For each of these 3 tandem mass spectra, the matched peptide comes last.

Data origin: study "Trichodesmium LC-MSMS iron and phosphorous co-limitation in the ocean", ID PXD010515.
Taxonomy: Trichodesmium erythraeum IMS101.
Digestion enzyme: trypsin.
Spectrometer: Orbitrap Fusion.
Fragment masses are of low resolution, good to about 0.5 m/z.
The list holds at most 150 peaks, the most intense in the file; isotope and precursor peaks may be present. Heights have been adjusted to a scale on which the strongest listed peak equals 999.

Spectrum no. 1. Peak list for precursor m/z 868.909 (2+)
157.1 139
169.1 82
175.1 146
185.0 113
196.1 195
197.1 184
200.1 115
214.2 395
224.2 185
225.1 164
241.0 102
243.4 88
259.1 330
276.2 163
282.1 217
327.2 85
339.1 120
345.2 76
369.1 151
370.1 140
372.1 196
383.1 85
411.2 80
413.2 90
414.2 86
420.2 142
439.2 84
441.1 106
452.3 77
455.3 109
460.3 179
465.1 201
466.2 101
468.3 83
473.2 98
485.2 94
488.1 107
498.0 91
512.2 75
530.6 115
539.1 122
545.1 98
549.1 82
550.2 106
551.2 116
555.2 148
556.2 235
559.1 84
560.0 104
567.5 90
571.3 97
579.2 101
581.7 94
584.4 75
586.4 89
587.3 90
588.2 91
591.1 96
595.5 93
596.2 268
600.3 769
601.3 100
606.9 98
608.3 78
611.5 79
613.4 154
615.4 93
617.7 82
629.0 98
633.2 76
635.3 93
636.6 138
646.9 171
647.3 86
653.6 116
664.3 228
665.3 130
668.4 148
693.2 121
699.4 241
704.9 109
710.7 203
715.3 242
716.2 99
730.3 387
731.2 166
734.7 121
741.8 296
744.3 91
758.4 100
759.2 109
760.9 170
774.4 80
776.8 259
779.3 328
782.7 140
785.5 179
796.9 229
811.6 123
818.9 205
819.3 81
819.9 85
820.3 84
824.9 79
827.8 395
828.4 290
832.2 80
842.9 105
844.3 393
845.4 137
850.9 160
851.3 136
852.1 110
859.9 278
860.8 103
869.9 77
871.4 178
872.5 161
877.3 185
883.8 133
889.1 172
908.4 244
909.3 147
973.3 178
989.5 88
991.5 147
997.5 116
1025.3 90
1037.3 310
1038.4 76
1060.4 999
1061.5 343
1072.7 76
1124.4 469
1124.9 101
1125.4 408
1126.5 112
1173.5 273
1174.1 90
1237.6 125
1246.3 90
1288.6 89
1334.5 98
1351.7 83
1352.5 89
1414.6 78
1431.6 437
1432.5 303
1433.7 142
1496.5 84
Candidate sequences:
  QIGSNLSEEDGM(+15.99)ALTR (99%)
Intensity explained: 19%; Bonds covered: 10 of 15; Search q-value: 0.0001; Protein: Integral membrane protein interacts with FtsH (Tery_2121, Q113G8); Measured neutral mass: 1735.803 Da
Labelled peaks:
175.1	y(1) +R
276.2	y(2) +T
460.3	y(4) +AL
664.3	y(6) +GM(+15.99)
779.3	y(7) +D
908.4	y(8) +E
1037.3	y(9) +E
1124.4	y(10) +S
1237.6	y(11) +L
1351.7	y(12) +N
613.4	b(6)
259.1	y(2)-17
224.2	b(2)-18
282.1	b(3)-17
369.1	b(4)-17
596.2	b(6)-17
214.2	a(2)
859.9	parent-18^2
665.3	y(6) isotope
909.3	y(8) isotope
1038.4	y(9) isotope

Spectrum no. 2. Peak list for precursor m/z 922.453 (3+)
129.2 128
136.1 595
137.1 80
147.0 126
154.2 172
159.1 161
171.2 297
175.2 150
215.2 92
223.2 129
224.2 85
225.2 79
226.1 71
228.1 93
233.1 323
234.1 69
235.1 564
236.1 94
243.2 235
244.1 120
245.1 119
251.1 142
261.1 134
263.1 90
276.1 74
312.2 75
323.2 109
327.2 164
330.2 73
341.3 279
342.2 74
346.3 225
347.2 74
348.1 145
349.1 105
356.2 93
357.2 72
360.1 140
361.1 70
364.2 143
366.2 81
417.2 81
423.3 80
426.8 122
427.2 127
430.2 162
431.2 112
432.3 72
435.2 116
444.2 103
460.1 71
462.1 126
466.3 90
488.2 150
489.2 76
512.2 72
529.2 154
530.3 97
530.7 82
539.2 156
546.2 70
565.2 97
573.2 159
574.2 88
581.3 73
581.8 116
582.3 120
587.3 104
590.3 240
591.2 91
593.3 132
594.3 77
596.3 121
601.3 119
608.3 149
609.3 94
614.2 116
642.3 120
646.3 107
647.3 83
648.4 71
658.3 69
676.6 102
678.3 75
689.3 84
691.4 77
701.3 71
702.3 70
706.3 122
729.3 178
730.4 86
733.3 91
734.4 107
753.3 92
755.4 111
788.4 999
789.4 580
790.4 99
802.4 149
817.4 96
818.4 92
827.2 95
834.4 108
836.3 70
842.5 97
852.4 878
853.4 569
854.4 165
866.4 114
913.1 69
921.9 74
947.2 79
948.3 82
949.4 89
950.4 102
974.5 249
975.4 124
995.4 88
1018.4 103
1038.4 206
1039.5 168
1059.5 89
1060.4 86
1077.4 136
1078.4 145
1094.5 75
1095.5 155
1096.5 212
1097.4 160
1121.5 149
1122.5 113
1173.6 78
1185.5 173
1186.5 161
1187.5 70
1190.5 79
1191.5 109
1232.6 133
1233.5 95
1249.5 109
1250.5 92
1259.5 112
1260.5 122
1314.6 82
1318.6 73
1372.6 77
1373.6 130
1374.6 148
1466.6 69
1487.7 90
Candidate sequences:
  VYPYSNKPFDQIQFWPM(+15.99)GQYIK (99%)
Intensity explained: 23%; Bonds covered: 11 of 21; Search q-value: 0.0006; Protein: 4-hydroxybenzoate brominase (decarboxylating) (Tery_3826, Q10Y04); Measured neutral mass: 2764.337 Da
Labelled peaks:
147.0	y(1) +K
423.3	y(3) +YI
276.1	y(4)^2 +Q
608.3	y(5) +G
755.4	y(6) +M(+15.99)
1038.4	y(8) +WP
1185.5	y(9) +F
263.1	b(2) +VY
360.1	b(3) +P
949.4	b(8)
1096.5	b(9) +F
590.3	y(5)-18
235.1	a(2)
426.8	b(7)^2 or y(7)^2
834.4	b(7)-18 or y(7)-18
852.4	y(7) or b(7)
1078.4	y(17)^2 or b(9)-18
136.1	imm Y
159.1	imm W
1039.5	y(8) isotope
1097.4	b(9) isotope
1186.5	y(9) isotope

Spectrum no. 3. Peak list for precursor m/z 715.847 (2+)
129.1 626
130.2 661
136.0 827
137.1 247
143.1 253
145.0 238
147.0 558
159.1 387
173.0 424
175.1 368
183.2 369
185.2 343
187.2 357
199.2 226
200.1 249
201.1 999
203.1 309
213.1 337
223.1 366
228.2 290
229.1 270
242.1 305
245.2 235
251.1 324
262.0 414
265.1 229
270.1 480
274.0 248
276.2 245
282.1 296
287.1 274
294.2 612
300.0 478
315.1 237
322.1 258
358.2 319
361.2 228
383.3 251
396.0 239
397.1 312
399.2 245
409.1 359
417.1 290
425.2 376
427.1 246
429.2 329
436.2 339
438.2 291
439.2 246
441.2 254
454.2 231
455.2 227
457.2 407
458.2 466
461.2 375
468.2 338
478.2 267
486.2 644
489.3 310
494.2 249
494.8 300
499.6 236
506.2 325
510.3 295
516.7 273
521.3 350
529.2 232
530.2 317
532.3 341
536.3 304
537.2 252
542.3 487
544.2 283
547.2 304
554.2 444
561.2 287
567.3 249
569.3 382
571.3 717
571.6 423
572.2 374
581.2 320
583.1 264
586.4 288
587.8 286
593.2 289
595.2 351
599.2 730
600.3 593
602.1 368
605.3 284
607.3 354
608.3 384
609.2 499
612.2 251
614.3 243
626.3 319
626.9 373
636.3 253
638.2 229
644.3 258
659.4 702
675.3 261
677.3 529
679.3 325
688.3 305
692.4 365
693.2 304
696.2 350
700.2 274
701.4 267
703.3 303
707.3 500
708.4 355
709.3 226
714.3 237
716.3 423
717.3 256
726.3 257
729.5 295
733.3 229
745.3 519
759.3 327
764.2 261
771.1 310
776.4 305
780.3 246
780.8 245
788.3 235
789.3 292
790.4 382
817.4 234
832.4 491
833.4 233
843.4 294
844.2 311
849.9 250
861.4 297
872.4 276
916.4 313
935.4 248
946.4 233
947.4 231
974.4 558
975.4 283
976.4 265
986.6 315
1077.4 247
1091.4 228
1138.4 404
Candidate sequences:
  GSGFHLNFNYFK (99%)
Intensity explained: 15%; Bonds covered: 7 of 11; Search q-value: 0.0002; Protein: Uncharacterized protein (Tery_3104, Q10ZT7); Measured neutral mass: 1429.679 Da
Labelled peaks:
147.0	y(1) +K
294.2	y(2) +F
457.2	y(3) +Y
571.3	y(4) +N
832.4	y(6) +NF
145.0	b(2) +GS
486.2	b(5) +GFH
599.2	b(6) +L
974.4	b(9) +NFN
129.1	y(1)-18
276.2	y(2)-18
843.4	b(8)-17
136.0	imm Y
833.4	y(6) isotope
975.4	b(9) isotope